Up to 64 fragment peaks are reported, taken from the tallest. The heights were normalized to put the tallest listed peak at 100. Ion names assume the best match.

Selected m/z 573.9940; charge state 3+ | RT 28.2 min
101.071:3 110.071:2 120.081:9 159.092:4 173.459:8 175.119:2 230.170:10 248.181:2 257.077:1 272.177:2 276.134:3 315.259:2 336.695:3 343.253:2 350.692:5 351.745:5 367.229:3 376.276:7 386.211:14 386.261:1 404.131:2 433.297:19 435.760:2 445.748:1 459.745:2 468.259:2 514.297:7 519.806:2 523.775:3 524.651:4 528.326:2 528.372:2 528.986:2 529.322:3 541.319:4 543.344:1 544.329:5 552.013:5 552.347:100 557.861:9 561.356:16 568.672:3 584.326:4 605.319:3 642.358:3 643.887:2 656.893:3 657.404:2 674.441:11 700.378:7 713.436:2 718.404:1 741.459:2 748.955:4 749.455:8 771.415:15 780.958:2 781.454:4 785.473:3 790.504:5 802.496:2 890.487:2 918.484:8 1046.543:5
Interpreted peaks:
  433.297 y2
  561.356 y3
  771.415 b4
  386.211 b4++
  674.441 y4
  230.170 tag ion
  120.081 imm(F)
  918.484 b5
  514.297 b2
  700.378 b3
  376.276 y1
  544.329 y3-NH3
  350.692 b3++
  1046.543 b6
  159.092 imm(W)
  367.229 b1
  523.775 b6++
  785.473 y5-NH3
  101.071 imm(Q)
  802.496 y5
  459.745 b5++
  110.071 imm(H)
  890.487 a5
  543.344 y3-H2O
First choice: (tmt)-HFWAFQLQGK(tmt)
Confidence in the match: very strong, 99%
Runners-up: -
Modifications: a TMT 6/10/11-plex tag on the N-terminus and a TMT 6/10/11-plex tag on K10
Calculated monoisotopic mass: 1718.9662 Da
Error: -3.5 ppm
Matched intensity: 43%
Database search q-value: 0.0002
Taxon: Homo sapiens
Observed mass: 1718.960 Da
Order not fixed by the main ion series: none

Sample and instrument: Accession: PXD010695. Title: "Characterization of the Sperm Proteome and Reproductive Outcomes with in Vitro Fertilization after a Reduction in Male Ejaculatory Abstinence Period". Organism of origin: Homo sapiens. Sample conditions: material: sperm from semen; clinical group: normal. Cleaved with trypsin. The fragmentation method was HCD, and the measurements were made on Orbitrap Fusion.